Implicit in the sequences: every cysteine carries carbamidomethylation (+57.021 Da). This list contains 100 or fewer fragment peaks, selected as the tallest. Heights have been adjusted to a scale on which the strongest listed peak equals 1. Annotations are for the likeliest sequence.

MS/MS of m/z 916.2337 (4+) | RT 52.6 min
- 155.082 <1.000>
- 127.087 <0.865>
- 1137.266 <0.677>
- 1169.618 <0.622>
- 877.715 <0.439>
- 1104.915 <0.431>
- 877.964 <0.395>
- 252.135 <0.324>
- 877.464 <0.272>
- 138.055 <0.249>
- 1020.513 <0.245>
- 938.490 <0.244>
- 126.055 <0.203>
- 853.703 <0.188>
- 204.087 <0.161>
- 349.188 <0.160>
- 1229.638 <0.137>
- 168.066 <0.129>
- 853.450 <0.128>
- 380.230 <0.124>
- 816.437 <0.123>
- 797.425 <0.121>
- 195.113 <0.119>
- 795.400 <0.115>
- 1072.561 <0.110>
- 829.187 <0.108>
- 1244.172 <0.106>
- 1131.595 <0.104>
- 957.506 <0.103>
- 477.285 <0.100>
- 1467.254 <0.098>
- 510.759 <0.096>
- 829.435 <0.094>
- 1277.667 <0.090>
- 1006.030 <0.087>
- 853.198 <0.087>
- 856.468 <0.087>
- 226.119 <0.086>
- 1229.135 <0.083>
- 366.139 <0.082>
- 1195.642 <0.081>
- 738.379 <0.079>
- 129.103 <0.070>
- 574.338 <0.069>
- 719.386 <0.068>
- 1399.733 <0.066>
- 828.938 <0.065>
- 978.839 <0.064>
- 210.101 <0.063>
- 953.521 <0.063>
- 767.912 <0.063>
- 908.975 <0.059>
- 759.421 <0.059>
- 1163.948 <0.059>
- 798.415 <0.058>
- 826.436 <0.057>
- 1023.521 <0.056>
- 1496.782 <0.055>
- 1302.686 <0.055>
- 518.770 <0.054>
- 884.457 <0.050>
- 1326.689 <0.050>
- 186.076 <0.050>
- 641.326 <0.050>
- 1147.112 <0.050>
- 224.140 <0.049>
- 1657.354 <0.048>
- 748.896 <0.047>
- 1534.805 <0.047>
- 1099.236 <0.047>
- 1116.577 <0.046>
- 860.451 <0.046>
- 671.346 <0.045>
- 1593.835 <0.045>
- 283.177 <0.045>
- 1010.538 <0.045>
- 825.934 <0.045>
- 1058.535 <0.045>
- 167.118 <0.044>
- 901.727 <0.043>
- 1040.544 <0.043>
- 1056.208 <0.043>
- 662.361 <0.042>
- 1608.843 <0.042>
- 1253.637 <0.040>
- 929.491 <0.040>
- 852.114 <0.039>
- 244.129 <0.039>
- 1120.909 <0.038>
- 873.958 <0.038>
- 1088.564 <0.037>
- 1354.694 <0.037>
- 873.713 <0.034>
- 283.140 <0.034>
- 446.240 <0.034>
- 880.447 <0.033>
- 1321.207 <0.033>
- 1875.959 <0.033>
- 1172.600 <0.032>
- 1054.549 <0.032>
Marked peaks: a2 at 127.087 | y1-H2O at 129.103 | b2 at 155.082 | PP-CO internal at 167.118 | PP internal at 195.113 | a3 at 224.140 | PQ internal at 226.119 | y2-H2O at 244.129 | b3 at 252.135 | PQG internal at 283.140 | PGK internal at 283.177 | b4 at 349.188 | PPGK internal at 380.230 | b5 at 446.240 | PPPGK internal at 477.285 | y10^2 at 510.759 | PPPPGK internal at 574.338 | y6 at 641.326 | y7 at 738.379 | y15^2 at 748.896 | y8 at 795.400 | y16^2 at 797.425 | y17^2 at 825.934 | y17^2 iso1 at 826.436 | b18^2 at 829.435 | y26^3 at 852.114 | y35^4 at 853.198 | y35^4 iso1 at 853.450 | y35^4 iso2 at 853.703 | y36^4 at 877.464 | y36^4 iso1 at 877.715 | y36^4 iso2 at 877.964 | y27^3 at 884.457 | y37^4 at 901.727 | y19-H2O^2 at 929.491 | y19^2 at 938.490 | b10 at 953.521 | b21^2 at 1006.030 | b11 at 1010.538 | y10 at 1020.513 | y33^3 at 1072.561 | y34^3 at 1104.915 | y23^2 at 1116.577 | b24^2 at 1131.595 | y35^3 at 1137.266 | y36^3 at 1169.618 | y25^2 at 1229.135 | y25^2 iso1 at 1229.638 | y26^2 at 1277.667 | y13 at 1302.686 | b28^2 at 1321.207 | y28^2 at 1354.694 | y14 at 1399.733 | y30^2 at 1467.254 | y15 at 1496.782 | y16 at 1593.835 | y19 at 1875.959
Best candidate: GPPPPPGKPQGPPPQGGNKPQGPPPPGKPQGPPPQGDK with an M+1 precursor
Confidence: probable
Modifications: none
Elemental formula: C165H254N48O47
Monoisotopic mass: 3659.8961 Da
Intensity explained: 75%
Order not fixed by the main ion series: P6-K8, P9-Q10, P14-Q15, G16-N18, P20-Q21, P26-K28, P29-Q30, P33-K38

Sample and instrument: The biological source of the sample is Homo sapiens. The sample: material: stimulated saliva; extract: LysC and trypsin digest; method: nano-LC C18 reversed phase, Q Exactive HF, top12 DDA HCD. The spectra were recorded with HCD fragmentation.